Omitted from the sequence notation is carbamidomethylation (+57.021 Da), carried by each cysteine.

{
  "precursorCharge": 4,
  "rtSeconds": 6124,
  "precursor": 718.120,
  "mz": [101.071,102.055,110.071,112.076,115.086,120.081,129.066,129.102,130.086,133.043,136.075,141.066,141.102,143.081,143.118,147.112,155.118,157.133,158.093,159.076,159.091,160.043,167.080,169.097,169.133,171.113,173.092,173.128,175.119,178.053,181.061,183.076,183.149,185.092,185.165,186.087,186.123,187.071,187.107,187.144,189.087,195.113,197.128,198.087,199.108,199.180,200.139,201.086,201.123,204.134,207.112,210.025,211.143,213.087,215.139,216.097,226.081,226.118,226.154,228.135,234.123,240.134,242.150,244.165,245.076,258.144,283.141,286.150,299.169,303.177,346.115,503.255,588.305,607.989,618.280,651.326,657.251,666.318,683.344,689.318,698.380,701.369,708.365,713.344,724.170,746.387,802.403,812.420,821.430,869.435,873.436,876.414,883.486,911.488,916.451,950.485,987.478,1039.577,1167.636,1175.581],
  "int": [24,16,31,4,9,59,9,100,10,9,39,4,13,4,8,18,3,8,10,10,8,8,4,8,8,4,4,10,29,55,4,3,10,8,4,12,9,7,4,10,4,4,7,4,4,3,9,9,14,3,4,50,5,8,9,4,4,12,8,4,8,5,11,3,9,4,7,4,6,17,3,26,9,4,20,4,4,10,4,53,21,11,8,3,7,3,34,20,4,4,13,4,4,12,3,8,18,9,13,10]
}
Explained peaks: 175.119 y1; 303.177 y2; 503.255 y4; 618.280 y5; 689.318 y6; 802.403 y7; 873.436 y8; 987.478 y9; 698.380 b6; 812.420 b7; 911.488 b8; 1039.577 b9; 158.093 y1-17; 286.150 y2-17; 869.435 b15-17^2; 1175.581 b21-17^2; 299.169 NAI internal; 101.071 imm Q; 102.055 imm E; 133.043 imm C(cam)
Candidate sequences:
1) LRAEIDNVKKQCAN[+0.9840]LQNAIADAEQR [low]
2) LRAEIDNVKKQ[+0.9840]CANLQNAIADAEQR [very low]
3) LRAEIDNVKKQCANLQ[+0.9840]NAIADAEQR [very low]
Protein's organism: Homo sapiens
Observed mass: 2868.451 Da

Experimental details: Species: Homo sapiens. Experimental condition: material: peripheral blood mononuclear cells; treatment: inflammatory stimulation; extract: cytoplasmic protein fraction; method: Q Exactive, shotgun LC-MS/MS. Proteins were cut into peptides with trypsin. Frag. method: HCD.